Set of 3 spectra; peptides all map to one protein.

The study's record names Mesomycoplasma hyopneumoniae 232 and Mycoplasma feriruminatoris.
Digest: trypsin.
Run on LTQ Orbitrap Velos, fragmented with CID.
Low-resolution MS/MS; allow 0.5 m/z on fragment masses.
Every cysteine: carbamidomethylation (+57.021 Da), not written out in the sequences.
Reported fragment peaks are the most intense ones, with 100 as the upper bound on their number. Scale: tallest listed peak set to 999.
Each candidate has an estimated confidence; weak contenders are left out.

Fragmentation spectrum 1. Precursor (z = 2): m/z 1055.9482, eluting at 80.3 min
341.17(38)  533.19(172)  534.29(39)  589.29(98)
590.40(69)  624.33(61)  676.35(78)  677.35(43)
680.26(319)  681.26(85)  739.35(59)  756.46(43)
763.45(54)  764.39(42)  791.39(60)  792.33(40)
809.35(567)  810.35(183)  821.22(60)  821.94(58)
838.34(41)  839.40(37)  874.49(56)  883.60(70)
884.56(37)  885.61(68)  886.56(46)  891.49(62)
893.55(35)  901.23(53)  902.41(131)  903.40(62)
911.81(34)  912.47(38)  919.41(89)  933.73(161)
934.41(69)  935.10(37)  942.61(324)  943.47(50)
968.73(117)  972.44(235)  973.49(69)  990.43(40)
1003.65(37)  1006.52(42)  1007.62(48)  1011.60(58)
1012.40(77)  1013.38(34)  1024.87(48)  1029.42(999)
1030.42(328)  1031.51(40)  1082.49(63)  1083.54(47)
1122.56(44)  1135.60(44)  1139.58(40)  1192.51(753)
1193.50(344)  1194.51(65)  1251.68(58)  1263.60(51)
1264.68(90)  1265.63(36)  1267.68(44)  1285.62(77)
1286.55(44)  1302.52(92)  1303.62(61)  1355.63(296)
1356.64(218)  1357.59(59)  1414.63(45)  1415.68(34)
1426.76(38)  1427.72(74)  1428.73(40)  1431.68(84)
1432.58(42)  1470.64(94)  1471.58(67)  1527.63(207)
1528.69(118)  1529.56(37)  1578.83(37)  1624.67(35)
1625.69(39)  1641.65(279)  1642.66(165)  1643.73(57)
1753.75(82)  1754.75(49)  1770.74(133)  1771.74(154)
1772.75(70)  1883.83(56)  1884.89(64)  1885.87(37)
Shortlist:
1. NILENGDYYGYEFNEDR | 0.99
Peak labels: b(3) 341.17, y(4) 533.19, y(4) isotope 534.29, b(6)-17 624.33, y(5) 680.26, y(5) isotope 681.26, b(7)-17 739.35, b(7) 756.46, y(6)-18 791.39, y(6) 809.35, y(6) isotope 810.35, b(8)-17 902.41, b(8)-17 isotope 903.40, b(8) 919.41, y(15)^2+ 942.61, y(7) 972.44, y(7) isotope 973.49, y(8)-17 1012.40, y(8)-17 isotope 1013.38, y(8) 1029.42, y(8) isotope 1030.42, b(9) 1082.49, b(9) isotope 1083.54, b(10)-17 1122.56, b(10) 1139.58, y(9) 1192.51, y(9) isotope 1193.50, b(11)-17 1285.62, b(11)-17 isotope 1286.55, b(11) 1302.52, b(11) isotope 1303.62, y(10) 1355.63, y(10) isotope 1356.64, b(12)-17 1414.63, b(12)-17 isotope 1415.68, b(12) 1431.68, b(12) isotope 1432.58, y(11) 1470.64, y(11) isotope 1471.58, y(12) 1527.63, y(12) isotope 1528.69, b(13) 1578.83, y(13)-17 1624.67, y(13)-17 isotope 1625.69, y(13) 1641.65, y(13) isotope 1642.66, y(14)-17 1753.75, y(14)-17 isotope 1754.75, y(14) 1770.74, y(14) isotope 1771.74, y(15) 1883.83, y(15) isotope 1884.89

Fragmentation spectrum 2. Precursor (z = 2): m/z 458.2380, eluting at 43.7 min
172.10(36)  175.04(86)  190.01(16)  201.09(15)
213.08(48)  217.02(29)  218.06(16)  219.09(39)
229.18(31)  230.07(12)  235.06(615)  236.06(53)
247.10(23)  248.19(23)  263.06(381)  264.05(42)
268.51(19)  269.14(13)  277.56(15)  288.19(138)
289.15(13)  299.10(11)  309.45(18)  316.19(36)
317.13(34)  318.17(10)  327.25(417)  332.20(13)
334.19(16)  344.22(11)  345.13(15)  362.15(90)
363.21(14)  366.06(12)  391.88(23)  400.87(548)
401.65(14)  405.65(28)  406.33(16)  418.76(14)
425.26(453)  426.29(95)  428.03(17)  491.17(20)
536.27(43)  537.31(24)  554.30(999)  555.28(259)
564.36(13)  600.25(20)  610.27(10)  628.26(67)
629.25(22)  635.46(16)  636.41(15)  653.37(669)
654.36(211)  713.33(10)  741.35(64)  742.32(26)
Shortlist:
1. DFVEHIR | 0.99
Peak labels: y(1) 175.04, a(2) 235.06, b(2) 263.06, y(2) 288.19, y(5)^2+ 327.25, b(3) 362.15, b(3) isotope 363.21, y(6)^2+ 400.87, y(3) 425.26, y(3) isotope 426.29, b(4) 491.17, y(4)-18 536.27, y(4) 554.30, y(4) isotope 555.28, b(5) 628.26, b(5) isotope 629.25, y(5) 653.37, y(5) isotope 654.36, b(6) 741.35, b(6) isotope 742.32

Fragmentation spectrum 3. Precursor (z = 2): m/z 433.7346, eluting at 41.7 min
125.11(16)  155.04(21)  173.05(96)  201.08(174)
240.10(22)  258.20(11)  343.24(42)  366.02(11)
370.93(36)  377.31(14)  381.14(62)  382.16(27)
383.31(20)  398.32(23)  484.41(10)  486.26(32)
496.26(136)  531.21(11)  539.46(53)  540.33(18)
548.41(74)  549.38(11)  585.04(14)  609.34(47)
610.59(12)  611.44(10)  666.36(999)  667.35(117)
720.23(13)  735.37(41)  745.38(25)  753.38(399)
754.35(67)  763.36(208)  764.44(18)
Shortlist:
1. LSGIDYAK | 0.99
Peak labels: a(2) 173.05, b(2) 201.08, b(3)-18 240.10, b(3) 258.20, a(4) 343.24, y(3) 381.14, b(5) 486.26, y(4) 496.26, y(5) 609.34, y(6) 666.36, y(6) isotope 667.35, y(7)-18 735.37, y(7) 753.38, y(7) isotope 754.35

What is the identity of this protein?
Uncharacterized protein (mhp385, Q600R9, Mesomycoplasma hyopneumoniae).

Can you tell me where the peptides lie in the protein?
LSGIDYAK (406-413), NILENGDYYGYEFNEDR (522-538), DFVEHIR (692-698).

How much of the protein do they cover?
Covered residues: 32/988 (3%).